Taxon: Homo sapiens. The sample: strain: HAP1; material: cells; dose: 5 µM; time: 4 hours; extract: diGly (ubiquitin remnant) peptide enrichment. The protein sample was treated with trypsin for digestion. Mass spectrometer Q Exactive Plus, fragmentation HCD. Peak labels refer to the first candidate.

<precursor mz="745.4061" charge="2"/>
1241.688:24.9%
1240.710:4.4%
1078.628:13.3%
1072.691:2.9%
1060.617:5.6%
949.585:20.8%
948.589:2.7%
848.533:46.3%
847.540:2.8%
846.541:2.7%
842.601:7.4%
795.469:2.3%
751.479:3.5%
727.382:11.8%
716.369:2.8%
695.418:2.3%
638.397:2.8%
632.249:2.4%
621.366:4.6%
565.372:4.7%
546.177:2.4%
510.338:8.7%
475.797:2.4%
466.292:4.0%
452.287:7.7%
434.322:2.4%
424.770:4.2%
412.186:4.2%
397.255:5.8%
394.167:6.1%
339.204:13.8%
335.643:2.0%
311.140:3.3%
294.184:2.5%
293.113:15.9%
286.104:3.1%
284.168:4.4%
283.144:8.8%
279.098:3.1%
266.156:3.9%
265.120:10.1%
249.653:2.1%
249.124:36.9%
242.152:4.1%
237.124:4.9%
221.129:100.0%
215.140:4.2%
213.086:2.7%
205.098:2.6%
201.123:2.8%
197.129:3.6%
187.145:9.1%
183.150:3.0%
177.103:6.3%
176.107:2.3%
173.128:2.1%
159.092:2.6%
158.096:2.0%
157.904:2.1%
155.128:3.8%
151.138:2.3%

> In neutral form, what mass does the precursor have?
Taking the proton mass 1.00728 off the m/z and then multiplying by 2 gives 1488.798 Da.

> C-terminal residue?
It is lysine (K).

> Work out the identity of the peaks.
155.128 (y1+); 221.129 (a2+); 242.152 (int. LQ); 249.124 (b2+); 265.120 (int. YE-CO); 266.156 (y2-H2O+); 283.144 (int. FY-CO); 284.168 (y2+); 293.113 (int. YE); 311.140 (int. FY); 339.204 (int. PLQ); 397.255 (y3+); 412.186 (b3+); 424.770 (y7++); 452.287 (int. PLQL); 466.292 (y8-H2O++); 510.338 (y4+); 565.372 (int. PLQLL); 621.366 (y5-NH3+); 638.397 (y5+); 751.479 (y6+); 848.533 (y7+); 949.585 (y8+); 1060.617 (y9-H2O+); 1078.628 (y9+); 1241.688 (y10+)

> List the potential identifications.
- TFYETPLQLLEK[Label:13C(6)15N(2)] (0.99)